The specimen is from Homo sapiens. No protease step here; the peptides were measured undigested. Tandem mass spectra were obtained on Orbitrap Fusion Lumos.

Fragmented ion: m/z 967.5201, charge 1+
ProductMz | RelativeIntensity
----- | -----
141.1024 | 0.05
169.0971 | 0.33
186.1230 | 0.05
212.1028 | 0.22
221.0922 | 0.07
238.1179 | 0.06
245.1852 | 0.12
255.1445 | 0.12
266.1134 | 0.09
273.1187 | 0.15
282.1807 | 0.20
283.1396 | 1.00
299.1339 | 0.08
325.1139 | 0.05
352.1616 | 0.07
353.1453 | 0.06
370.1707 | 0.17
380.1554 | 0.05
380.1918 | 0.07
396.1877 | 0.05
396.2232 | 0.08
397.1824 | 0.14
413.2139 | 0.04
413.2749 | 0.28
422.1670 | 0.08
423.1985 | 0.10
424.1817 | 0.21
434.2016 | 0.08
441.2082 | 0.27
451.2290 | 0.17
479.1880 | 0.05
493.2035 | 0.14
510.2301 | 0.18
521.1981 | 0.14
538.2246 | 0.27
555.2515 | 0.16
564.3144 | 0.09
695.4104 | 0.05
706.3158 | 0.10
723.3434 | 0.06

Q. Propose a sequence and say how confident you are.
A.
1) SANPANPAIL - high, 99%

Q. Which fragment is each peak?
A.
  245.1852 y2
  273.1187 b3
  282.1807 PAI internal
  283.1396 ANP internal
  370.1707 b4
  380.1918 PANP internal
  396.2232 NPAI internal
  397.1824 NPAN internal
  413.2139 a5
  413.2749 y4
  423.1985 b5-H2O
  424.1817 b5-NH3
  441.2082 b5
  451.2290 PANPA internal
  538.2246 b6-NH3
  555.2515 b6
  564.3144 PANPAI internal
  695.4104 y7
  706.3158 b8-NH3
  723.3434 b8

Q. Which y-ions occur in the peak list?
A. y2, y4 and y7.